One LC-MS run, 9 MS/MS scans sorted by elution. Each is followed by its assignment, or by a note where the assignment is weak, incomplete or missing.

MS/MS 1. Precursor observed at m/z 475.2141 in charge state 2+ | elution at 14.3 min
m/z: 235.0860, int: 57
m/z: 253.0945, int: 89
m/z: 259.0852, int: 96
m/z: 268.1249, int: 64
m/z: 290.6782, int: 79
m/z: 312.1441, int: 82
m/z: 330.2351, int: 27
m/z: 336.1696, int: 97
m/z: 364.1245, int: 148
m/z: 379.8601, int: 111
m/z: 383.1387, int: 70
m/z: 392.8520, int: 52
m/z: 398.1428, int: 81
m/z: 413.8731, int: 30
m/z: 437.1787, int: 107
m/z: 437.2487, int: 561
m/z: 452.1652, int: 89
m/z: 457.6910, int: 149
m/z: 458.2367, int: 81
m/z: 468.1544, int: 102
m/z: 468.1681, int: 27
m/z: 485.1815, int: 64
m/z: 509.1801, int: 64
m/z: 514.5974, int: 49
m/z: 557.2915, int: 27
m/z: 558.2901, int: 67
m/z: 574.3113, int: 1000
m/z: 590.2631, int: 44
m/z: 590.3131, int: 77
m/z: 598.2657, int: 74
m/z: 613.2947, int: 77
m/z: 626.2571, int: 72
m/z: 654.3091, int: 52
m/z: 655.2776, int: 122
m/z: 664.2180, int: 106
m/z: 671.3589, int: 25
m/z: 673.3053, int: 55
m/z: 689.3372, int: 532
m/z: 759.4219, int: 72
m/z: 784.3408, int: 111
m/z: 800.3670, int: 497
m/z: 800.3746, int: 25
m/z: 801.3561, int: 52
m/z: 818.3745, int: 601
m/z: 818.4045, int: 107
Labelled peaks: y3 +YVR = 437.2487; y4 +H = 574.3113; y5 +D = 689.3372; y6 +E = 818.3745; y4-17 = 557.2915; y5-18^2 = 336.1696; y6-18 = 800.3670; y6-17 = 801.3561; int. DH = 253.0945
Top candidate: MEDHYVR 0.95
Molecular formula: C40H60N12O13S
Theoretical neutral mass: 948.4124 Da
Matched intensity: 56%
From protein: LytR/AlgR-family transcriptional regulator (CCNA_03131, A0A0H3CCC8)
Protein positions: 180-186
Species: Caulobacter vibrioides
Observed mass: 948.414 Da

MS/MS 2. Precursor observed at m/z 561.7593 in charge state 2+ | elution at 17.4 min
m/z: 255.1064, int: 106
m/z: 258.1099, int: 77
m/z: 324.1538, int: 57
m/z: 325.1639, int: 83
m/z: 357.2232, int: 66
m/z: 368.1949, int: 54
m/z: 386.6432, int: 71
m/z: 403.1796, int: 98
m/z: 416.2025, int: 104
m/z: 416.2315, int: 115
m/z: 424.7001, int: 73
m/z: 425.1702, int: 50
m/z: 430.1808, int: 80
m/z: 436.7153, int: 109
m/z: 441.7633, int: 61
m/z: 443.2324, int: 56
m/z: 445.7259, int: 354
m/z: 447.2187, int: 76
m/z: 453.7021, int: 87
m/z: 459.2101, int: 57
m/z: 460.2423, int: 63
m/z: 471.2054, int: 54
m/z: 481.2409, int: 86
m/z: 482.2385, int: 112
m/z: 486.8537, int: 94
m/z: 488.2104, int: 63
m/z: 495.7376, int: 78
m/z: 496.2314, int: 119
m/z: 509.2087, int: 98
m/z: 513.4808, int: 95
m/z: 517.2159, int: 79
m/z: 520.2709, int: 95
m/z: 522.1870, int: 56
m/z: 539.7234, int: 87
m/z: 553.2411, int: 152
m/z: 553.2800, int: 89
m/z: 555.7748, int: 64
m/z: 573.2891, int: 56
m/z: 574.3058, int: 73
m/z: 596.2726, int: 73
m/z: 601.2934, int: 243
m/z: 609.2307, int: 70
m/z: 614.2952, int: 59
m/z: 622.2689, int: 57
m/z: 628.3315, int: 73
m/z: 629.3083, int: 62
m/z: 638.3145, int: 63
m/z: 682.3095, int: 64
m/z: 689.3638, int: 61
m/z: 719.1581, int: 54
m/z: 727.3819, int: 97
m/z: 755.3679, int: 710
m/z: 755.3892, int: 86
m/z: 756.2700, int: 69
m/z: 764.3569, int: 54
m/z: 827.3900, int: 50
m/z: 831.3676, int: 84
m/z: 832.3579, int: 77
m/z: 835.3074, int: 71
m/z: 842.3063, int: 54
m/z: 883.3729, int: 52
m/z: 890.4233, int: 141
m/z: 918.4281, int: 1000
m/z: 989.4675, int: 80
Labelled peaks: y4 = 425.1702; b5 = 601.2934; b7 +PG = 755.3679; b8 +Y = 918.4281; b9 +A = 989.4675; b3-17 = 368.1949; a3 = 357.2232; parent-17^2 = 553.2411; int. DRES = 488.2104
Top candidate: LDRESPGYAD 0.99
Molecular formula: C47H71N13O19
Theoretical neutral mass: 1121.4989 Da
Matched intensity: 35%
From protein: Putative aldolase class 2 protein CC_1201 (CC_1201, Q9A8Z4)
Protein positions: 248-257
Species: Caulobacter vibrioides
Observed mass: 1121.504 Da

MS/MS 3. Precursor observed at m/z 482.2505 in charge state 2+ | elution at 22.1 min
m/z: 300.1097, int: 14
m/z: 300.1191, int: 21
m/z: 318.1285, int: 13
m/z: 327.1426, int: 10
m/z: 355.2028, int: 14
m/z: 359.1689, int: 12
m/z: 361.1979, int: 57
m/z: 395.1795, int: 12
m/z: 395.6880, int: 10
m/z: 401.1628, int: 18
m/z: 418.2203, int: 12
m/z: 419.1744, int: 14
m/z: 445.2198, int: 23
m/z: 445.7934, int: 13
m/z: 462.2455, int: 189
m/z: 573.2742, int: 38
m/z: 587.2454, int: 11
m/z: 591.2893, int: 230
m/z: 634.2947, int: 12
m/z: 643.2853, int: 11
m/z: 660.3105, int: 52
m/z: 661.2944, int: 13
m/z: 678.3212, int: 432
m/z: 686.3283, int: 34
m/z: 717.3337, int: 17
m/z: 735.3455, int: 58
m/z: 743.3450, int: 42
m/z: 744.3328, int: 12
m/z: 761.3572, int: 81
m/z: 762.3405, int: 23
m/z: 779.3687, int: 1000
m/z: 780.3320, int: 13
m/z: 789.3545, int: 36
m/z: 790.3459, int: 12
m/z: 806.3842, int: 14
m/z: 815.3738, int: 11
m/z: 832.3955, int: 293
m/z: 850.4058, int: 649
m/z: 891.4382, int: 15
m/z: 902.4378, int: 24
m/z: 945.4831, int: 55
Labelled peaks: y2 +WR = 361.1979; y3 +T = 462.2455; y4 +E = 591.2893; y5 +S = 678.3212; y6 +T = 779.3687; y7 +A = 850.4058; y3-17 = 445.2198; y4-18 = 573.2742; y5-18 = 660.3105; y5-17 = 661.2944; y6-18 = 761.3572; y6-17 = 762.3405; y7-18 = 832.3955; int. TSE-18 = 300.1191; int. TSE = 318.1285; int. TSET = 419.1744
Top candidate: IATSETWR 0.99
Molecular formula: C42H66N12O14
Theoretical neutral mass: 962.4821 Da
Matched intensity: 86%
From protein: Single-stranded DNA-binding protein (ssb, Q9A894)
Protein positions: 34-41
Species: Caulobacter vibrioides
Observed mass: 962.486 Da

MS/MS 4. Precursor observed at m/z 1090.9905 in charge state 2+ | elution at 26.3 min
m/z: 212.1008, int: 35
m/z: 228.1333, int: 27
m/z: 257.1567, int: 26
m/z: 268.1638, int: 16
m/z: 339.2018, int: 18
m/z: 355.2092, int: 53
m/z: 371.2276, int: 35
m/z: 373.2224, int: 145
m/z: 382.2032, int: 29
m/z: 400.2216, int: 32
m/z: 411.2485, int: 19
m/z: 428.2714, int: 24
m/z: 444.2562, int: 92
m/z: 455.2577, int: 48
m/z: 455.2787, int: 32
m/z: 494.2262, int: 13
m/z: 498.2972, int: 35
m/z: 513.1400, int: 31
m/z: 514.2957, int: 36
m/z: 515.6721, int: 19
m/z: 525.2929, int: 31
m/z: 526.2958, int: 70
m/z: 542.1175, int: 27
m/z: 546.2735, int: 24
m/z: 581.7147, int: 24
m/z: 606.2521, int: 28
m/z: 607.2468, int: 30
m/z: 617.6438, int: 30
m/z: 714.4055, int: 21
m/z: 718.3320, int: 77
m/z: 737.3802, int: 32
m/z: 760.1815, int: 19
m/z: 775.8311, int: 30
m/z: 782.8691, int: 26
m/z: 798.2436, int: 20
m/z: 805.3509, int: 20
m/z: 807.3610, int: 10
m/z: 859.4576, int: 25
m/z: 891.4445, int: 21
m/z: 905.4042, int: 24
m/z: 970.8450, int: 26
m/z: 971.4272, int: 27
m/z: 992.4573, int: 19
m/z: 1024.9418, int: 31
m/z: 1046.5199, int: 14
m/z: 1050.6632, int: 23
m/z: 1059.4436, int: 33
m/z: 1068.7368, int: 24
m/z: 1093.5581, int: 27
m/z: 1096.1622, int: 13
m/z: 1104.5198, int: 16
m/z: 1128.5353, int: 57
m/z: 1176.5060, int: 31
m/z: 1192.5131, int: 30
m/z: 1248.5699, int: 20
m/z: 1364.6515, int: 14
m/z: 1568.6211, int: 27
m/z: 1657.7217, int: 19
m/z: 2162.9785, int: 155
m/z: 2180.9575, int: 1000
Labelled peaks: y3 +PTR = 373.2224; y4 +A = 444.2562; y6 +C(+57.02)N = 718.3320; y7 +S = 805.3509; b3 +AVG = 228.1333; b6 +GGI = 455.2577; b7 +A = 526.2958; b12 = 1104.5198; b14 +SG = 1248.5699; y3-18 = 355.2092; y10-18 = 1059.4436; y14-18^2 = 775.8311; int. IASV = 371.2276
Top candidate: AVGGGIASVM(+15.99)MNSGQSC(+57.02)NAPTR 0.50 or AVGGGIASVMM(+15.99)NSGQSC(+57.02)NAPTR 0.35
The doubt is over which residue is modified.
From protein: Aldehyde dehydrogenase family protein (CA606_13260, A0A290MMB3)
Protein positions: 263-284
Species: Caulobacter vibrioides
Observed mass: 2179.966 Da

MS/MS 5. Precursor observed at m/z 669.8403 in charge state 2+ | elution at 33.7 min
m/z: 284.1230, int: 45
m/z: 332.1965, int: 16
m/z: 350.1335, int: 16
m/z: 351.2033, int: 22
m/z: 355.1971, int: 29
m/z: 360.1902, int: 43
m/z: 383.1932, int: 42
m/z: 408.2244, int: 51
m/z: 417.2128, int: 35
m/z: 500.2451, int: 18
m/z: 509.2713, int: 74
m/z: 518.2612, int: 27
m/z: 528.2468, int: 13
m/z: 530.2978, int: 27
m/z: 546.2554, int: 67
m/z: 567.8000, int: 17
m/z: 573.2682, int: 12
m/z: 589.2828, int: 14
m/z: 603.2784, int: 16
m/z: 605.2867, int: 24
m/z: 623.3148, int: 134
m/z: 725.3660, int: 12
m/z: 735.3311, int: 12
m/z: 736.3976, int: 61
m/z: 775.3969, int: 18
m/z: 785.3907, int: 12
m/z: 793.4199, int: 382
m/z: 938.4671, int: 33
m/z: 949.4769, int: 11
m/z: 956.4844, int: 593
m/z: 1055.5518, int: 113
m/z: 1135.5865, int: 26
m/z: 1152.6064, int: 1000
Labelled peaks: y3 +FGK = 351.2033; y4 +G = 408.2244; y5 +T = 509.2713; y6 +N = 623.3148; y7 +I = 736.3976; y8 +G = 793.4199; y9 +Y = 956.4844; y10 +V = 1055.5518; y11 +P = 1152.6064; b3 +GEP = 284.1230; b4 +V = 383.1932; b5 +Y = 546.2554; b6 +G = 603.2784; y7-17^2 = 360.1902; y9-18 = 938.4671; y11-17 = 1135.5865; y11-18^2 = 567.8000; b5-18 = 528.2468; a4 = 355.1971; a5 = 518.2612; int. PVYG = 417.2128; int. PVYGI = 530.2978
Top candidate: GEPVYGINTGFGK 0.99
Molecular formula: C61H91N15O19
Theoretical neutral mass: 1337.6616 Da
Matched intensity: 95%
From protein: Histidine ammonia-lyase (hutH, B8H2S1)
Protein positions: 53-65
Species: Caulobacter vibrioides
Observed mass: 1337.666 Da

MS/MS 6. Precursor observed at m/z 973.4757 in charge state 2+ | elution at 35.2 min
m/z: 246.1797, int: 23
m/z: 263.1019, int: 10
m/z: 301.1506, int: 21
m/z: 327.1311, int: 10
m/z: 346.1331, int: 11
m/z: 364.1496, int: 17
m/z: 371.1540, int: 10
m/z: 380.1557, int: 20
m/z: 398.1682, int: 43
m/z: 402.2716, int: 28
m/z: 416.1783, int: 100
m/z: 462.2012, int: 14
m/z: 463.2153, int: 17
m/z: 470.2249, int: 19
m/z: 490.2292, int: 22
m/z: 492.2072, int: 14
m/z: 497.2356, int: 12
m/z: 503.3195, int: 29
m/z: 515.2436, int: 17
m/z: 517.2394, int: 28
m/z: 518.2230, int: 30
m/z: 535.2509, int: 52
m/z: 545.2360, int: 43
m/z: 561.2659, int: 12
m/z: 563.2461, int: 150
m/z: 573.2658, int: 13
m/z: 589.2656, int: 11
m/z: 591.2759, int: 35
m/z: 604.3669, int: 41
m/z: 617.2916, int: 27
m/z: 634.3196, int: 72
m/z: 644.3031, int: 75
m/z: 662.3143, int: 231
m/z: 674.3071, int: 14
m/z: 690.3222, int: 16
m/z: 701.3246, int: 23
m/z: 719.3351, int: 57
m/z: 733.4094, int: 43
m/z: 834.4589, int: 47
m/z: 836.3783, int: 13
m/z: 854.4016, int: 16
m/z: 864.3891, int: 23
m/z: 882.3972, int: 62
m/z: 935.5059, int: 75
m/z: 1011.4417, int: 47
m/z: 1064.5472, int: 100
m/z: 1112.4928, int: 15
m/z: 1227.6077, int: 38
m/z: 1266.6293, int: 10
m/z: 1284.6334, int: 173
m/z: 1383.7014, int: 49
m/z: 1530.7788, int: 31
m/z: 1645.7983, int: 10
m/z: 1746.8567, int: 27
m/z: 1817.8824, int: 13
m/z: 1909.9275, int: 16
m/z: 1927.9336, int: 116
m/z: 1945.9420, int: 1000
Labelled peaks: y2 +VK = 246.1797; y4 +GV = 402.2716; y5 +T = 503.3195; y6 +T = 604.3669; y7 +E = 733.4094; y8 +T = 834.4589; y9 +T = 935.5059; y10 +E = 1064.5472; y11 +Y = 1227.6077; y12 +G = 1284.6334; y13 +V = 1383.7014; y14 +F = 1530.7788; y15 +D = 1645.7983; y16 +T = 1746.8567; y17 +A = 1817.8824; b4 = 301.1506; b5 +D = 416.1783; b6 +F = 563.2461; b7 +V = 662.3143; b8 +G = 719.3351; b9 +Y = 882.3972; b10 +E = 1011.4417; b11 +T = 1112.4928; y12-18 = 1266.6293; b5-18 = 398.1682; b6-18 = 545.2360; b7-18 = 644.3031; b8-18 = 701.3246; b9-18 = 864.3891; a6 = 535.2509; a7 = 634.3196; a9 = 854.4016; parent = 1945.9420; int. DF = 263.1019; int. TDF = 364.1496
Top candidate: AGATDFVGYETTETTGVVK 0.99
Molecular formula: C85H132N20O32
Theoretical neutral mass: 1944.9317 Da
Matched intensity: 85%
From protein: Alanine--tRNA ligase (alaS, Q9A5C1)
Protein positions: 452-470
Species: Caulobacter vibrioides
Observed mass: 1944.937 Da

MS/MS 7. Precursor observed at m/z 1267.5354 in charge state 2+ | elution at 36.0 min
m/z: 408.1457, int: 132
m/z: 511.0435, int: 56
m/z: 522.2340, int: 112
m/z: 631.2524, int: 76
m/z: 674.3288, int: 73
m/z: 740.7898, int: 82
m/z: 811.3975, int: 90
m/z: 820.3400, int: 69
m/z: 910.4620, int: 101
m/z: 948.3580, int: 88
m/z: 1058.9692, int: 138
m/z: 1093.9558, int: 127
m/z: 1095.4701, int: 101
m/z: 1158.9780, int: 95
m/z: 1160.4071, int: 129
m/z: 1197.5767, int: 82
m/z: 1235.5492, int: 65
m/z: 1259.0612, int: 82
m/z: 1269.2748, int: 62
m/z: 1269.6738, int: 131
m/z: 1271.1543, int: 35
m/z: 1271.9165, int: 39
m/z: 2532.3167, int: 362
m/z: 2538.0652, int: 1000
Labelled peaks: y6 = 631.2524; b7 = 674.3288; b8 +H = 811.3975; b9 +V = 910.4620; b21^2 = 1093.9558; y9-18 = 948.3580
Top candidate: STTGEVVHVDAGFHMMGM(+15.99)PDAEEA 0.25 or STTGEVVHVDAGFHM(+15.99)MGMPDAEEA 0.20 or STTGEVVHVDAGFHMM(+15.99)GMPDAEEA 0.15
The doubt is over which residue is modified.
Observed mass: 2533.056 Da

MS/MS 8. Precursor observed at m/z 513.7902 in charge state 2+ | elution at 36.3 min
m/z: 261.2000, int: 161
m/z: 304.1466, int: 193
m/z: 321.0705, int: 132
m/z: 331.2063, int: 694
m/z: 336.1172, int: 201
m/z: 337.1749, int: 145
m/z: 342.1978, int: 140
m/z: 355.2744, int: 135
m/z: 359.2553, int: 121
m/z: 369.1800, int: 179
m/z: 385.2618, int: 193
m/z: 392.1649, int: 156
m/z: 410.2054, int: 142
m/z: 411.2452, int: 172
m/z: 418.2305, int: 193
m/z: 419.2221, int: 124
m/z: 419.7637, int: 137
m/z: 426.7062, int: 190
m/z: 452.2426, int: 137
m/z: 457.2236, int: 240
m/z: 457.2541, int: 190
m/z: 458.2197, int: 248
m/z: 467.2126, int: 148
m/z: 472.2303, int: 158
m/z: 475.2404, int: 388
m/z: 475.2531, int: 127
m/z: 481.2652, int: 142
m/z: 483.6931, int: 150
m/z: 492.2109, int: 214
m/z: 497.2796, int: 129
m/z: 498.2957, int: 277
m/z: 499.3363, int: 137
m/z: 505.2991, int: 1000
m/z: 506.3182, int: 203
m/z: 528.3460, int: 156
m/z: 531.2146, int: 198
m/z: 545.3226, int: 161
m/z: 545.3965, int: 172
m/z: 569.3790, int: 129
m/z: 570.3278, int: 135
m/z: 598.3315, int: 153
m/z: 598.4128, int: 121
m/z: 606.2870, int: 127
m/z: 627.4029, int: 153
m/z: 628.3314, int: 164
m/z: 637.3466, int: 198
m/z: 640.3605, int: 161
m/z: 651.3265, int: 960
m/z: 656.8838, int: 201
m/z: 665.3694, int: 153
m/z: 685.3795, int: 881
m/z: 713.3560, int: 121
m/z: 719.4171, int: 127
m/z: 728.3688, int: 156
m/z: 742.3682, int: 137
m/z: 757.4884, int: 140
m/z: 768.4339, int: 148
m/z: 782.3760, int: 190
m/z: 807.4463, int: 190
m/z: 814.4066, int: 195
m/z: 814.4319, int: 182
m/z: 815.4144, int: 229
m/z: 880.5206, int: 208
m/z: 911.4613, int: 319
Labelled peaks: y4 = 475.2404; y6 +PL = 685.3795; y7 +E = 814.4319; y8^2 +V = 457.2541; b3 +LVE = 342.1978; y4-17 = 458.2197
Top candidate: LVEPLGGWR 0.90
Molecular formula: C48H75N13O12
Theoretical neutral mass: 1025.5658 Da
Matched intensity: 15%
From protein: Aminopeptidase N (pepN, P37893)
Protein positions: 819-827
Species: Caulobacter vibrioides
Observed mass: 1025.566 Da

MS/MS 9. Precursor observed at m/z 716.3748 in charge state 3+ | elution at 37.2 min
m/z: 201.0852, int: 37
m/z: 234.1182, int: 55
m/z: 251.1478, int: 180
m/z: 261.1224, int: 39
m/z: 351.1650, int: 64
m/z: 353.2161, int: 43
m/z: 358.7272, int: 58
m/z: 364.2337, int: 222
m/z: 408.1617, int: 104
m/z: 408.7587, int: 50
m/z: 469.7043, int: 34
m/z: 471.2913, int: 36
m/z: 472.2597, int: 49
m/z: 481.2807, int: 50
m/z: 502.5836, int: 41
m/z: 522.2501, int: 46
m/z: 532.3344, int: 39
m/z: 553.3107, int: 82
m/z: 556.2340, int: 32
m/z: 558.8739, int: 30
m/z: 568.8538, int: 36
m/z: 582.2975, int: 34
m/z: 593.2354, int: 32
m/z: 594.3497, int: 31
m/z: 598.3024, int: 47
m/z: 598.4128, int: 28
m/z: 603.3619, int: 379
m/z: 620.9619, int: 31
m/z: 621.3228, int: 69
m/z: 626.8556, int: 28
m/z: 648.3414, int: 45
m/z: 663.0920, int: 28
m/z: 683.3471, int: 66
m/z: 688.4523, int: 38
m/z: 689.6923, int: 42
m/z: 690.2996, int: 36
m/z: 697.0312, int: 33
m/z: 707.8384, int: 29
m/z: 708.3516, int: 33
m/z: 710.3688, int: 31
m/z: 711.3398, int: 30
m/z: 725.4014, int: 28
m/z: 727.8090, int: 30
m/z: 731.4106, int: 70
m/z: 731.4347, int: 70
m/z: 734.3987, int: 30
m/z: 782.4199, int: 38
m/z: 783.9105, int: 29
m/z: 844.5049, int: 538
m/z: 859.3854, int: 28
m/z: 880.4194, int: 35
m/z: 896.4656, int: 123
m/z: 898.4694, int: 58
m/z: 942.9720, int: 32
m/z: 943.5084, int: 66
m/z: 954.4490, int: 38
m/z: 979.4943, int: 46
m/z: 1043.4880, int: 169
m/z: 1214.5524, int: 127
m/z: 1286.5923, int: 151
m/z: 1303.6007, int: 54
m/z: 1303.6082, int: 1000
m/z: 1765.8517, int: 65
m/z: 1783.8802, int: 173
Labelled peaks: y6 = 582.2975; y7 +T = 683.3471; y8 +V = 782.4199; y10 +GG = 896.4656; y11 +M(+15.99) = 1043.4880; y11^2 = 522.2501; y13 +PY = 1303.6082; y18 = 1783.8802; b2 +IH = 251.1478; b3 +I = 364.2337; b6 +PAA = 603.3619; b7^2 +L = 358.7272; b8 +Q = 844.5049; y2-17 = 201.0852; y11-64 = 979.4943; y13-17 = 1286.5923; y18-18 = 1765.8517; parent-18^3 = 710.3688; int. PY = 261.1224; int. IPAA = 353.2161; int. PYM(+15.99) = 408.1617; int. PAALQ = 481.2807
Top candidate: IHIPAALQPYM(+15.99)GGVTHIGGQA 0.99
Molecular formula: C96H151N27O27S
Theoretical neutral mass: 2146.0993 Da
Matched intensity: 66%
From protein: Serine--tRNA ligase (serS, B8GX53)
Protein positions: 462-482
Species: Caulobacter vibrioides
Observed mass: 2146.103 Da

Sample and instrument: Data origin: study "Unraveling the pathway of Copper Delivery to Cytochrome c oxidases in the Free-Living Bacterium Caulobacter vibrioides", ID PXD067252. The sample originates from Caulobacter vibrioides NA1000. Sample conditions: strain: NA1000; material: whole cells. Digest: trypsin. Data were collected on timsTOF Pro.